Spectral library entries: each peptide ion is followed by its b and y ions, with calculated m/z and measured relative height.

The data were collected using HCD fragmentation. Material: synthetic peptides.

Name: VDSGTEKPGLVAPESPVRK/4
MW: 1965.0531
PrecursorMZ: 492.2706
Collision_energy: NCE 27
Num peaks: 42
147.113 9 y1
215.103 424 b2
250.171 69 y4²⁺
293.687 111 y5²⁺
302.135 33 b3
303.214 7 y2
358.208 5 y6²⁺
359.156 4 b4
402.282 12 y3
406.735 999 y7²⁺
417.247 50 y12³⁺
442.253 289 y8²⁺
459.945 6 y13³⁺
460.204 4 b5
491.788 69 y9²⁺
492.753 95 b10²⁺
499.335 166 y4
502.959 17 y14³⁺
536.642 68 y15³⁺
542.288 13 b11²⁺
548.330 7 y10²⁺
555.649 110 y16³⁺
576.840 19 y11²⁺
577.806 14 b12²⁺
584.660 577 y17³⁺
586.367 198 y5
589.246 7 b6
623.002 394 y18³⁺
625.367 128 y12²⁺
689.414 25 y13²⁺
690.854 3 b14²⁺
715.410 87 y6
717.341 6 b7
753.936 28 y14²⁺
804.459 25 y15²⁺
812.462 577 y7
832.970 48 y16²⁺
883.500 95 y8
982.568 11 y9
984.500 64 b10
1083.568 6 b11
1154.605 11 b12

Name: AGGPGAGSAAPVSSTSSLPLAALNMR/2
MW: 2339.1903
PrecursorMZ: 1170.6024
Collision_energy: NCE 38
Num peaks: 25
129.066 20 b2
175.119 268 y1
186.087 30 b3
283.140 425 b4
306.159 86 y2
340.162 312 b5
411.199 292 b6
420.202 163 y3
533.286 157 y4
555.252 88 b8
604.324 261 y5
626.289 83 b9
675.361 183 y6
697.326 41 b10
788.445 49 y7
885.497 903 y8
998.582 135 y9
1085.614 137 y10
1172.646 212 y11
1273.693 163 y12
1360.725 226 y13
1447.757 393 y14
1546.826 64 y15
1643.879 999 y16
1714.916 152 y17

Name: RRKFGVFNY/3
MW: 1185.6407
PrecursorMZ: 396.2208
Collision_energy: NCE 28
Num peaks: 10
157.108 2 b2²⁺
182.081 190 y1
221.156 3 b3²⁺
296.124 13 y2
313.210 4 b2
323.201 21 b5²⁺
372.735 124 b6²⁺
446.269 269 b7²⁺
503.291 999 b8²⁺
744.463 4 b6

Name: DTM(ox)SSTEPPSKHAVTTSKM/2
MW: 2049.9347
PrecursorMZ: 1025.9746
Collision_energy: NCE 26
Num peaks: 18
278.153 91 y2
364.117 73 b3
365.185 78 y3
451.149 63 b4
466.233 114 y4
567.281 300 y5
666.349 81 y6
737.386 127 y7
768.272 229 b7
800.904 79 y15²⁺
843.886 112 b16²⁺
844.420 82 y16²⁺
874.445 164 y8
887.402 110 b17²⁺
917.937 111 y17²⁺
951.449 999 b18²⁺
968.461 406 y18²⁺
1283.678 881 y12

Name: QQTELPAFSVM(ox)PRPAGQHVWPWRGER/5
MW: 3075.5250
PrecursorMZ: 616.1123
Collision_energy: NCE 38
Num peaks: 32
175.119 999 y1
181.095 53 y3²⁺
257.124 333 b2
259.146 28 y4²⁺
358.172 151 b3
361.183 168 y3
400.712 344 y6²⁺
408.212 102 y9³⁺
487.215 231 b4
493.751 478 y7²⁺
525.936 55 y13³⁺
543.286 269 y8²⁺
600.299 380 b5
610.320 664 y15³⁺
611.815 173 y9²⁺
659.332 211 y16³⁺
675.844 34 y10²⁺
692.355 195 y17³⁺
703.363 64 y5
704.355 105 y11²⁺
721.366 407 y18³⁺
751.377 100 b13²⁺
768.389 66 b7
770.388 589 y19³⁺
788.400 629 y13²⁺
794.068 499 y20³⁺
800.416 331 y6
826.418 187 y21³⁺
915.457 46 b8
986.495 169 y7
988.495 50 y16²⁺
1085.564 53 y8

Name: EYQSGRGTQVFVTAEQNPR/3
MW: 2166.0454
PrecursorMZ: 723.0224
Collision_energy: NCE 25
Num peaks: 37
175.119 20 y1
272.172 121 y2
293.113 39 b2
357.680 19 y6²⁺
386.215 90 y3
408.204 89 y7²⁺
421.172 21 b3
440.201 9 b8²⁺
457.738 49 y8²⁺
504.231 117 b9²⁺
508.204 8 b4
514.273 158 y4
531.272 40 y9²⁺
553.765 291 b10²⁺
627.299 214 b11²⁺
643.316 396 y5
676.833 70 b12²⁺
714.353 466 y6
721.326 19 b6
723.870 78 y13²⁺
727.357 79 b13²⁺
762.876 8 b14²⁺
815.401 999 y7
830.432 45 y15²⁺
873.948 160 y16²⁺
879.396 21 b8
891.426 6 b16²⁺
914.469 455 y8
937.977 165 y17²⁺
1007.454 127 b9
1061.537 255 y9
1106.522 259 b10
1160.606 33 y10
1253.591 140 b11
1352.659 64 b12
1453.707 8 b13
1524.744 7 b14

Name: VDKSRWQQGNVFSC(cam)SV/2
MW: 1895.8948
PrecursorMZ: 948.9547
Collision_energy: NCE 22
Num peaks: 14
365.149 247 y3
452.181 360 y4
599.249 510 y5
649.834 218 b11²⁺
723.368 589 b12²⁺
766.884 309 b13²⁺
841.907 756 y14²⁺
846.899 750 b14²⁺
890.415 999 b15²⁺
899.420 289 y15²⁺
900.469 272 b7
1028.527 334 b8
1199.592 307 b10
1298.660 531 b11

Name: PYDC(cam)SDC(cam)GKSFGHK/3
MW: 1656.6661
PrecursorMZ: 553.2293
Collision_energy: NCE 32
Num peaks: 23
147.113 303 y1
261.123 299 b2
284.172 119 y2
341.193 108 y3
352.198 132 y6²⁺
376.150 195 b3
380.709 60 y7²⁺
460.724 300 y8²⁺
488.262 71 y4
518.237 49 y9²⁺
536.181 46 b4
561.753 125 y10²⁺
575.294 290 y5
641.769 452 y11²⁺
699.282 937 y12²⁺
703.389 43 y6
738.240 172 b6
756.288 143 b13²⁺
760.410 112 y7
780.814 999 y13²⁺
920.441 136 y8
1035.468 86 y9
1122.500 97 y10

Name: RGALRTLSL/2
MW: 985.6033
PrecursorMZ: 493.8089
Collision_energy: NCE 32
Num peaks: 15
132.102 418 y1
214.130 33 b2
219.134 903 y2
277.680 400 b5²⁺
285.167 47 b3
328.204 299 b6²⁺
384.746 227 b7²⁺
398.251 192 b4
415.758 71 y8²⁺
428.262 594 b8²⁺
554.352 36 b5
589.367 80 y5
702.451 93 y6
773.488 180 y7
830.509 999 y8

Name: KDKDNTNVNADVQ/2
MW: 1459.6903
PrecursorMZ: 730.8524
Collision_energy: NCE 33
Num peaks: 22
147.076 999 y1
244.129 45 b2
246.145 446 y2
361.172 50 y3
372.224 33 b3
408.696 19 b7²⁺
432.209 40 y4
458.230 37 b8²⁺
487.251 57 b4
515.252 95 b9²⁺
546.252 37 y5
550.770 72 b10²⁺
601.294 50 b5
608.284 909 b11²⁺
657.818 185 b12²⁺
702.342 79 b6
816.385 105 b7
915.453 266 b8
1029.496 67 b9
1100.533 93 b10
1215.560 248 b11
1314.628 134 b12

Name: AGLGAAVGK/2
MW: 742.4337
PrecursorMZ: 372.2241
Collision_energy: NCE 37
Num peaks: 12
129.066 279 b2
147.113 414 y1
204.134 999 y2
242.150 123 b3
299.171 174 b4
303.203 499 y3
370.208 75 b5
374.240 204 y4
445.277 121 y5
502.298 730 y6
615.382 45 y7
672.404 36 y8

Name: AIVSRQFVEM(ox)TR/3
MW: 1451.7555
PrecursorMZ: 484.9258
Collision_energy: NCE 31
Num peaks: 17
175.119 32 y1
185.128 124 b2
276.167 13 y2
284.197 3 b3
423.202 25 y3
527.330 4 b5
541.774 13 y8²⁺
552.245 77 y4
585.290 261 y9²⁺
589.305 12 b10²⁺
634.824 999 y10²⁺
651.313 32 y5
655.389 21 b6
691.366 37 y11²⁺
798.381 16 y6
802.457 23 b7
926.440 14 y7

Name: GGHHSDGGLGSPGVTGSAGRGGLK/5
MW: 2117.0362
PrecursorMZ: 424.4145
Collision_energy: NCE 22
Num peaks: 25
147.113 39 y1
159.113 42 y3²⁺
301.838 126 y10³⁺
329.703 24 y7²⁺
334.861 29 y11³⁺
353.139 33 b8²⁺
373.219 115 y8²⁺
386.219 666 y13³⁺
401.730 467 y9²⁺
409.681 98 b9²⁺
415.230 36 y14³⁺
438.191 269 b10²⁺
439.537 25 b15³⁺
452.254 999 y10²⁺
481.707 517 b11²⁺
501.788 166 y11²⁺
530.299 339 y12²⁺
558.745 511 b13²⁺
578.825 139 y13²⁺
608.279 44 b14²⁺
705.270 44 b8
802.453 29 y9
818.354 22 b9
875.375 35 b10
962.407 47 b11

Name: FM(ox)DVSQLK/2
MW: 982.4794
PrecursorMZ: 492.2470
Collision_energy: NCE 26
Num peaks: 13
147.113 89 y1
260.197 77 y2
295.111 235 b2
388.255 27 y3
410.138 109 b3
418.713 136 y7²⁺
475.287 227 y4
509.206 42 b4
574.356 162 y5
596.238 9 b5
689.383 999 y6
724.297 19 b6
836.418 252 y7